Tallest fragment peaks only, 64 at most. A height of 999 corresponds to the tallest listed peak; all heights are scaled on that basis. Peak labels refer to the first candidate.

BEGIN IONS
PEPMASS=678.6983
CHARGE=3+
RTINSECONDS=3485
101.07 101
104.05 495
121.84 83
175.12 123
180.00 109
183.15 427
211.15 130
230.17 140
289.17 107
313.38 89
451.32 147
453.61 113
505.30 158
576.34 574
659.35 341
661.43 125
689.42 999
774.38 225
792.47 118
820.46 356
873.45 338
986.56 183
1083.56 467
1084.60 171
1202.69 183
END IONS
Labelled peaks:
  175.12 y1 +R
  289.17 y2 +N
  659.35 y5 +QLE
  774.38 y6 +D
  873.45 y7 +V
  505.30 b2 +(tmtpro)-AE
  576.34 b3 +A
  689.42 b4 +L
  820.46 b5 +M
  792.47 a5
  183.15 PL-CO internal
  211.15 PL internal
  101.07 imm Q
  104.05 imm M
Likeliest peptide: (tmtpro)-AEALMMPLVDQLENR, probability 99%
Modifications: a TMTpro tag on the N-terminus | Formula: C81[13C]7H149N21[15N]2O27S2 | Theoretical neutral mass: 2033.0610 Da | Matched intensity: 71% | Bonds covered: 9 of 14 | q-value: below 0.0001 | From protein: HEAT repeat-containing protein 1 (Heatr1, G3X9B1) | Position in protein: 2015-2029 | Taxon: Mus musculus | Observed mass: 2033.073 Da

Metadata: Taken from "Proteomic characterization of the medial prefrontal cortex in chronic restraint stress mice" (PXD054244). Sample species: Mus musculus. The sample: material: medial prefrontal cortex. Enzyme: trypsin. These spectra were measured on Orbitrap Fusion Lumos.